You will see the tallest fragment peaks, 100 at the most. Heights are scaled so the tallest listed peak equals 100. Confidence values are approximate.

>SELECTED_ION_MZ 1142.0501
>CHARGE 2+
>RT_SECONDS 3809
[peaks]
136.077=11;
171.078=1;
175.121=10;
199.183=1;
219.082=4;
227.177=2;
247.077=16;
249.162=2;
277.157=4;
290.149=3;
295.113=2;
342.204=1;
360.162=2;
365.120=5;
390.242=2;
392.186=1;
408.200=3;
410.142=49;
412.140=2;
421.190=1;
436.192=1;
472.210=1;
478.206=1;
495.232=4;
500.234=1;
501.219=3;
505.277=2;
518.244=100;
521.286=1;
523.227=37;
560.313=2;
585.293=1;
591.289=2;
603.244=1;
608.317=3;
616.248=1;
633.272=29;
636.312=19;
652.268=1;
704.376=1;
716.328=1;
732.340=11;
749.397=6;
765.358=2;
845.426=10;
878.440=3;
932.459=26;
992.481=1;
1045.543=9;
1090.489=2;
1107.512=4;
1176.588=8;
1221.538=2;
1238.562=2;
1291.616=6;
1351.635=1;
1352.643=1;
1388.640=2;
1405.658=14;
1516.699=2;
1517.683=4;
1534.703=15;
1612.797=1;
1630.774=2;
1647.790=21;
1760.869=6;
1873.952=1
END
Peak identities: 136.077 (imm(Y)) | 175.121 (y1) | 199.183 (internal-LI-CO) | 219.082 (a2) | 227.177 (internal-LI) | 247.077 (b2) | 249.162 (internal-YL-CO) | 277.157 (internal-YL) | 290.149 (y2) | 295.113 (internal-MY) | 360.162 (internal-DML) | 390.242 (internal-YLI) | 408.200 (internal-MYL) | 410.142 (b3) | 421.190 (y3) | 472.210 (internal-LEND) | 495.232 (a4) | 500.234 (y4-H2O) | 501.219 (y4-NH3) | 518.244 (y4) | 521.286 (internal-MYLI) | 523.227 (b4) | 608.317 (a5) | 616.248 (y5-NH3) | 633.272 (y5) | 636.312 (b5) | 732.340 (y6) | 749.397 (b6) | 845.426 (y7) | 878.440 (b7) | 932.459 (y8) | 992.481 (b8) | 1045.543 (y9) | 1090.489 (b9-NH3) | 1107.512 (b9) | 1176.588 (y10) | 1221.538 (b10-NH3) | 1238.562 (b10) | 1291.616 (y11) | 1351.635 (b11) | 1352.643 (b11 M+1) | 1388.640 (y12-NH3) | 1405.658 (y12) | 1516.699 (y13-H2O) | 1517.683 (y13-NH3) | 1534.703 (y13) | 1630.774 (y14-NH3) | 1647.790 (y14) | 1760.869 (y15) | 1873.952 (y16)
Possible sequences:
  DMYLILENDMLSLVDPMDR 99%
PTMs: none | Theoretical neutral mass: 2282.0633 Da | Precursor error: +9.8 ppm | Intensity explained: 94% | Observed mass: 2282.086 Da | Order taken from the database: D1-M2

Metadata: The sample derives from Homo sapiens. The protease here was trypsin. Dissociation method: HCD.